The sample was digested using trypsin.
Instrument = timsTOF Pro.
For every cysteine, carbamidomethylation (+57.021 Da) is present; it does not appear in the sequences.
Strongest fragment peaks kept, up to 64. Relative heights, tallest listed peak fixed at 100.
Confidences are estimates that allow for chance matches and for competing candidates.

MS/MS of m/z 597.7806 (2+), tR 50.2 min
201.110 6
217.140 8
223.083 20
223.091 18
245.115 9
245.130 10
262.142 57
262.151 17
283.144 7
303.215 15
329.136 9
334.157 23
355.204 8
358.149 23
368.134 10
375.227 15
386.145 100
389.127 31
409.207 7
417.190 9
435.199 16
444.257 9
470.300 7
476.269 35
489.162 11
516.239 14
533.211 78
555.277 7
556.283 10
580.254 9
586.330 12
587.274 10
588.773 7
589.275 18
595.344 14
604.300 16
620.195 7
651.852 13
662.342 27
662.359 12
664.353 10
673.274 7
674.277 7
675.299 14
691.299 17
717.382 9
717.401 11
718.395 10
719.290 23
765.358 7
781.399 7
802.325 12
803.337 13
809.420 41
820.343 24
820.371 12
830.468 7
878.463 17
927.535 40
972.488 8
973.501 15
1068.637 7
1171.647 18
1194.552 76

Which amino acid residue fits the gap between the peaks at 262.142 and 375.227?
Gap 113.085: leucine or isoleucine (L/I), residue mass 113.084.

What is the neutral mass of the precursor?
(m/z − 1.00728) × 2 = 1193.547 Da.

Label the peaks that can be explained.
223.083 is b2; 245.115 is y2-NH3; 262.142 is y2; 334.157 is int FW; 358.149 is a3; 368.134 is b3-H2O; 375.227 is y3; 386.145 is b3; 476.269 is y4; 533.211 is b4; 555.277 is y8^2; 588.773 is precursor-H2O^2; 589.275 is precursor-NH3^2; 662.359 is y5; 691.299 is a5; 719.290 is b5; 802.325 is b6-H2O; 809.420 is y6; 820.343 is b6; 972.488 is y7

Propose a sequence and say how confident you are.
(+27.99)-GHYFWTLDK (strong)